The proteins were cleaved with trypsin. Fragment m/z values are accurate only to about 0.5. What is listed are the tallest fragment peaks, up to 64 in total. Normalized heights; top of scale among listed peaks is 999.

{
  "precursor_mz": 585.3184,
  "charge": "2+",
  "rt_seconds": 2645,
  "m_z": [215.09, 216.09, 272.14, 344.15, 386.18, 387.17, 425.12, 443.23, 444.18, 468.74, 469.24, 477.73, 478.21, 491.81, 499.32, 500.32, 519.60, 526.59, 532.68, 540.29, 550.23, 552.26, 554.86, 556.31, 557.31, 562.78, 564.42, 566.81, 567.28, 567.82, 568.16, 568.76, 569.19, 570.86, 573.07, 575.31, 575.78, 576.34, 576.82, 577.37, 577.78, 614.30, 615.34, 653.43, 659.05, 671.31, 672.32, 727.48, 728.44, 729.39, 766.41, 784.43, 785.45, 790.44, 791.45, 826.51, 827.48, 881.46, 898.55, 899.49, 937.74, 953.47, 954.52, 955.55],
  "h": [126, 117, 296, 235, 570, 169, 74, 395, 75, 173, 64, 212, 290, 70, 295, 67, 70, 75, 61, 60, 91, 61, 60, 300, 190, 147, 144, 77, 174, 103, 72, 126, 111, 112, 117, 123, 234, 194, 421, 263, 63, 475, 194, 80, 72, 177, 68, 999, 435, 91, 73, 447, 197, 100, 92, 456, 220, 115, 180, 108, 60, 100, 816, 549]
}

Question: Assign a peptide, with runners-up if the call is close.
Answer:
  SQQVLDINPR 0.99

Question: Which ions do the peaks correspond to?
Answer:
- 216.09: b2+
- 272.14: y2+
- 344.15: b3+
- 386.18: y3+
- 387.17: y3+ M+1
- 425.12: b4-H2O+
- 443.23: b4+
- 444.18: b4+ M+1
- 477.73: y8++
- 499.32: y4+
- 500.32: y4+ M+1
- 556.31: b5+
- 576.34: prec-H2O++
- 614.30: y5+
- 615.34: y5+ M+1
- 653.43: b6-H2O+
- 671.31: b6+
- 672.32: b6+ M+1
- 727.48: y6+
- 728.44: y6+ M+1
- 766.41: b7-H2O+
- 784.43: b7+
- 785.45: b7+ M+1
- 826.51: y7+
- 827.48: y7+ M+1
- 881.46: b8-NH3+
- 898.55: b8+
- 899.49: b8+ M+1
- 954.52: y8+
- 955.55: y8+ M+1

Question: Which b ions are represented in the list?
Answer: b2, b3, b4, b5, b6, b7 and b8.

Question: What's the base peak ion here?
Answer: Ion: y6+. m/z: 727.48. Corresponds to the last 6 residues (LDINPR), charge 1+.